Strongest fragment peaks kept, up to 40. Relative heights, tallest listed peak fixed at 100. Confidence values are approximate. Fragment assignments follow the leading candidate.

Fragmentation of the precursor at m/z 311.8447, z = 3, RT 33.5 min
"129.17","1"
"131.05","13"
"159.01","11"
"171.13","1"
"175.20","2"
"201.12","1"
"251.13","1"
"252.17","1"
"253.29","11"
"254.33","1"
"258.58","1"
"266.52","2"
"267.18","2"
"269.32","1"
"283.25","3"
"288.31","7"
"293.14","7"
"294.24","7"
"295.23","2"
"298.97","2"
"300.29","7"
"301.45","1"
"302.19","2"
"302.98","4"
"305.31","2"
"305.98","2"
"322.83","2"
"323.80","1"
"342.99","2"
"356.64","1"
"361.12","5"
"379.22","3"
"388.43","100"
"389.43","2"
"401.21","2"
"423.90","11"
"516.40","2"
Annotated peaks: 131.05 (a2) | 159.01 (b2) | 253.29 (y6-H2O^3) | 267.18 (b5^2) | 288.31 (y2) | 322.83 (y5^2) | 388.43 (y6^2) | 423.90 (y7^2) | 516.40 (y4)
Rank 1: SAMKDLLR
Confidence: 99%
Matched intensity: 70%; Bonds covered: 6 of 7; Stretches of unproven order: L7-R8

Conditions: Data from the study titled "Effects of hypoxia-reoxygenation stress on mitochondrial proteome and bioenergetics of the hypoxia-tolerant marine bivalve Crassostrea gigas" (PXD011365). Sample source (organism): Magallana gigas. Sample details: material: gill mitochondria. Digestion protease: trypsin. The method of fragmentation was CID. Low-resolution MS/MS; allow 0.5 m/z on fragment masses.